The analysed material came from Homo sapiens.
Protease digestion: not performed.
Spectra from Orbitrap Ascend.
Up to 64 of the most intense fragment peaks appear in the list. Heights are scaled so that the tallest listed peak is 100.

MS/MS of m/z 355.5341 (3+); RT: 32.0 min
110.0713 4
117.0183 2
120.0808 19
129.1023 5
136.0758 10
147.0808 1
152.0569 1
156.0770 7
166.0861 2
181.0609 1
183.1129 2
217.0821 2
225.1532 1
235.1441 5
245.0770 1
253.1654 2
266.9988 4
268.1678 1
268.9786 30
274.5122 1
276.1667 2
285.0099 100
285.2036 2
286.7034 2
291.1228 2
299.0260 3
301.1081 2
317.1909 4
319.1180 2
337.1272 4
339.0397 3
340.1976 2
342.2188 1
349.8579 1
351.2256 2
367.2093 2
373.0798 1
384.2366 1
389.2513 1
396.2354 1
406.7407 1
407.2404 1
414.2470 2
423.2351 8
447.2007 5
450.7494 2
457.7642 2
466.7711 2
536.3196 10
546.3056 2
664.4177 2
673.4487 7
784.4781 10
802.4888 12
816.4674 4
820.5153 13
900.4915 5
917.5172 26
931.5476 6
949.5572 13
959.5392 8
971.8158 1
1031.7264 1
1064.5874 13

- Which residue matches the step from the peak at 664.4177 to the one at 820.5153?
  Here the gap is 156.0976, a match for arginine (R) with its residue mass of 156.1011.

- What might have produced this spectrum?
  DERKLRTF
Conf.: confident, 99%

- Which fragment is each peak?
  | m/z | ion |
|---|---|
| 120.0808 | imm. F |
| 166.0861 | y1 |
| 217.0821 | a2 |
| 245.0770 | b2 |
| 317.1909 | y7 3+ |
| 349.8579 | prec-NH3 3+ |
| 396.2354 | ERK-H2O internal |
| 414.2470 | ERK internal |
| 423.2351 | y3 |
| 466.7711 | y7-NH3 2+ |
| 536.3196 | y4 |
| 664.4177 | y5 |
| 820.5153 | y6 |
| 931.5476 | y7-H2O |
| 949.5572 | y7 |
| 1064.5874 | prec |